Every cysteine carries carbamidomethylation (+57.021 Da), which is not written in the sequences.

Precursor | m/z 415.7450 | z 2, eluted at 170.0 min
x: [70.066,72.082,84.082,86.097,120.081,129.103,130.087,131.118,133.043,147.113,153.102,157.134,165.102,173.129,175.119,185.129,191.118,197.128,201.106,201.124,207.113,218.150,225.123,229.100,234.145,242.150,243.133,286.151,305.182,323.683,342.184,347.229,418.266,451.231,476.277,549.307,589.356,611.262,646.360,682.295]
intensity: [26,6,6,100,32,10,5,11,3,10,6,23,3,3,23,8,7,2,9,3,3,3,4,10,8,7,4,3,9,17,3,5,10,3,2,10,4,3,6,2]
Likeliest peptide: LAPMLSAK
Estimated probability: 0.99
Chemical formula: C37H67N9O10S
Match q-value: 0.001
Protein: Transaldolase (TALDO1, A0ABI7W701)
Position in protein: 297-304
Taxon: Felis catus
Order not fixed by the main ion series: L1-A2
Peak assignments: y1 +K (147.11) | y2 +A (218.15) | y3 +S (305.18) | y4 +L (418.27) | y5 +M (549.31) | y6 +P (646.36) | y6(2+) (323.68) | b2 +LA (185.13) | y1-18 (129.10) | y1-17 (130.09) | y2-17 (201.12) | a2 (157.13) | int PM-28 (201.11) | int PM (229.10) | int PML (342.18) | P immonium (70.07) | K-17 immonium (84.08) | L/I immonium (86.10)

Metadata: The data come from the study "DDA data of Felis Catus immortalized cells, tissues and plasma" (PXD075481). organism=Felis catus. Experimental condition: material: brain tissue; health: healthy. Peptides were produced with trypsin as the protease. The spectra come from Q Exactive HF, and fragmentation was by HCD.